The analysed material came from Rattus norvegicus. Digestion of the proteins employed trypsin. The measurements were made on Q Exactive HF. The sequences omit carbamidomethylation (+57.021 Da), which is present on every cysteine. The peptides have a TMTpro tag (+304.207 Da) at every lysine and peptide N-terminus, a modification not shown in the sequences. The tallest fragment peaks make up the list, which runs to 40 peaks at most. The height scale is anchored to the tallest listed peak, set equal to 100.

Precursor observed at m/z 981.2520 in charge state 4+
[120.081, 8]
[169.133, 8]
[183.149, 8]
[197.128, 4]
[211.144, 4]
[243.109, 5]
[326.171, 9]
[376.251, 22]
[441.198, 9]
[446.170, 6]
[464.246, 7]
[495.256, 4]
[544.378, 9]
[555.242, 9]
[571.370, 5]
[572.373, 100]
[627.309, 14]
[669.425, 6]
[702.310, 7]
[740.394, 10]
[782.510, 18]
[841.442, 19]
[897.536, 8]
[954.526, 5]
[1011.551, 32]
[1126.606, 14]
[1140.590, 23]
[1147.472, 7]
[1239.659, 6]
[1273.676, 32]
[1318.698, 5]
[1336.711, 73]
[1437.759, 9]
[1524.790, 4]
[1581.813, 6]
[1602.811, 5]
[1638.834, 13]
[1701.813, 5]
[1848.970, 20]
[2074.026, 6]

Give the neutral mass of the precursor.
It comes to 3920.979 Da, via (m/z − 1.00728) × 4.

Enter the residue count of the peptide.
34 residues.

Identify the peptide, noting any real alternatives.
* APVPIDDNFCGLDINQPLGGSTPVEGLTLYTTSR (99%)

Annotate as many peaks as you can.
120.081 imm F; 169.133 PV-CO internal; 183.149 PI-CO internal; 197.128 PV internal; 211.144 PI internal; 243.109 NQ internal; 326.171 PID internal; 376.251 b1; 441.198 PIDD internal; 446.170 CGLD internal; 464.246 y4; 544.378 a3; 555.242 PIDDN internal; 572.373 b3; 627.309 y5; 669.425 b4; 702.310 PIDDNF internal; 740.394 y6; 782.510 b5; 841.442 y7; 897.536 b6; 954.526 y8; 1011.551 y9; 1126.606 b8; 1140.590 y10; 1239.659 y11; 1273.676 b9; 1318.698 y12-H2O; 1336.711 y12; 1437.759 y13; 1524.790 y14; 1581.813 y15; 1638.834 y16; 1701.813 b13-NH3; 1848.970 y18; 2074.026 b16

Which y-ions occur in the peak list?
y4, y5, y6, y7, y8, y9, y10, y11, y12, y13, y14, y15, y16 and y18.